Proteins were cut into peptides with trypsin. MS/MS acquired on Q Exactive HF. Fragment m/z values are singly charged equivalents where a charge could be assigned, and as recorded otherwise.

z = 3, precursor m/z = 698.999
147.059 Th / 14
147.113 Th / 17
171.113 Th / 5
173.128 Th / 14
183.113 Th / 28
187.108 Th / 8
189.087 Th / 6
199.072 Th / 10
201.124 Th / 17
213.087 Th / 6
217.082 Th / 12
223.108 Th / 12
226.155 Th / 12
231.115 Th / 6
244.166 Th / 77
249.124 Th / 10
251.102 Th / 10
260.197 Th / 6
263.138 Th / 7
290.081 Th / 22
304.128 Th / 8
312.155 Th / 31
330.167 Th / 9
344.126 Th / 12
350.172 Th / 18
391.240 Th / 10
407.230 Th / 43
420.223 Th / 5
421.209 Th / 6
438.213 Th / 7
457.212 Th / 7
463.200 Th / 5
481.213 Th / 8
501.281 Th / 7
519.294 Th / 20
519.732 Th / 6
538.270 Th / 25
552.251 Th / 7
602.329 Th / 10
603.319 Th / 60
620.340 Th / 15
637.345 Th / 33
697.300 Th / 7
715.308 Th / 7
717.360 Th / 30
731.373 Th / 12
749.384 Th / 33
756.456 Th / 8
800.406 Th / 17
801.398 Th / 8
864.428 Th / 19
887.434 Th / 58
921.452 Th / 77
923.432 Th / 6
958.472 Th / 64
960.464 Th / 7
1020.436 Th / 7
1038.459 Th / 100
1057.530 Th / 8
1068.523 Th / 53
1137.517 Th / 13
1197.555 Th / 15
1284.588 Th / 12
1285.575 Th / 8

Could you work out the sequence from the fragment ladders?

The neutral mass calculated from the precursor m/z 698.999 and charge 3+ is 2093.975 Da.

y ions: C-terminus first, starting mass water plus a proton (19.018):
y1 147.113: +128.095 = K
y2 244.166: +97.053 = P
y3 407.230: +163.064 = Y
y4 538.270: +131.040 = M
y5 637.345: +99.075 = V
y6 800.406: +163.061 = Y
y7 887.434: +87.028 = S
y8 958.472: +71.038 = A
MH+ exceeds the last y ion by 1136.51, corresponding to a gap of unknown composition

b ions read from the N-terminal end; the starting point is a proton (1.007):
b? 420.223: +419.216 = a gap of unknown composition
b? 519.294: +99.071 = V
b? 620.340: +101.046 = T
b? 749.384: +129.044 = E
b? 923.432: +174.048 = a gap consistent with S + S
b? 1038.459: +115.027 = D
b? 1137.517: +99.058 = V

Combined: {419.216}VTE{174.048}DVASYVMYPK. These steps give only the mass of each gap.

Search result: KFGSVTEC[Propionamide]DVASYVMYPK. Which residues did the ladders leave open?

- KFGS: calculated 419.217, observed 419.216
- C[Propionamide]: calculated 174.046, observed 174.048
Total: 2093.980 Da calculated, 2093.975 Da from the precursor.

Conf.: 90%
Interpreted peaks: 147.113 y1; 171.113 internal VA; 173.128 internal VT-28; 183.113 internal VT-18; 187.108 internal SV; 201.124 internal VT; 223.108 internal SY-28; 226.155 y2-18; 231.115 internal VM; 244.166 y2; 251.102 internal SY; 263.138 internal YV; 290.081 internal C[Propionamide]D; 312.155 internal VTE-18; 330.167 internal VTE; 350.172 internal SYV; 407.230 y3; 420.223 b4; 421.209 internal VASY; 481.213 internal SYVM; 501.281 b5-18; 519.294 b5; 519.732 b9^2+; 538.270 y4; 602.329 b6-18; 603.319 b6-17; 620.340 b6; 637.345 y5; 731.373 b7-18; 749.384 b7; 800.406 y6; 887.434 y7; 923.432 b8; 958.472 y8; 1038.459 b9; 1137.517 b10